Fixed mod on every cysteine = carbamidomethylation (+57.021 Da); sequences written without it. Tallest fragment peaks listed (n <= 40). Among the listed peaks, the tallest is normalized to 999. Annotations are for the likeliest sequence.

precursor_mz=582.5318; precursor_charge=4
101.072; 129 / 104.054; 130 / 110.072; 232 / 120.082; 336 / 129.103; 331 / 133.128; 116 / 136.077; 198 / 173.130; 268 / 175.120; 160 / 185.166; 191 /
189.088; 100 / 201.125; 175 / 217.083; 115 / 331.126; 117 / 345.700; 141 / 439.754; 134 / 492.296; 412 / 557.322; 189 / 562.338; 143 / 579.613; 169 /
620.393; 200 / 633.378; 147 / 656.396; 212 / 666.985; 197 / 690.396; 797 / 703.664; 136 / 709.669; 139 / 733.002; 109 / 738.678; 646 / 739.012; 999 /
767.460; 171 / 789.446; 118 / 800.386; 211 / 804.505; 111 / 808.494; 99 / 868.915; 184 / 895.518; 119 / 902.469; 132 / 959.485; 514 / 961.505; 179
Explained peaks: 175.120 is y_1+; 492.296 is y_4+; 620.393 is y_5+; 767.460 is y_6+; 895.518 is y_7+; 800.386 is y_13++; 868.915 is y_14++; 579.613 is y_14+++; 709.669 is y_17+++; 738.678 is y_18+++; 201.125 is b_2+; 439.754 is y_7-NH3++; 173.130 is a_2+; 331.126 is int(SEN); 101.072 is immonium Q; 110.072 is immonium H; 120.082 is immonium F; 739.012 is y_18+++ isotope
Rank 1: ISENFHCDLNSDQFKGFLR
P(correct): 99%
PTMs: only the fixed ones; Protein match: Dedicator of cytokinesis protein 8 (DOCK8, Q8NF50); Taxon: Homo sapiens; Precursor neutral mass: 2326.098 Da; Stretches of unproven order: E3-F5, C7-D12, G16-L18

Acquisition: Sampled organism(s): Homo sapiens. Sample details: extract: whole proteome; method: triplex SILAC (light/medium/heavy), basic reversed-phase fractionation, Q Exactive; silac mix: light DMSO, medium lenalidomide 1 uM, heavy lenalidomide 10 uM; fraction: 16. Digestion enzyme: trypsin. Fragmented using HCD.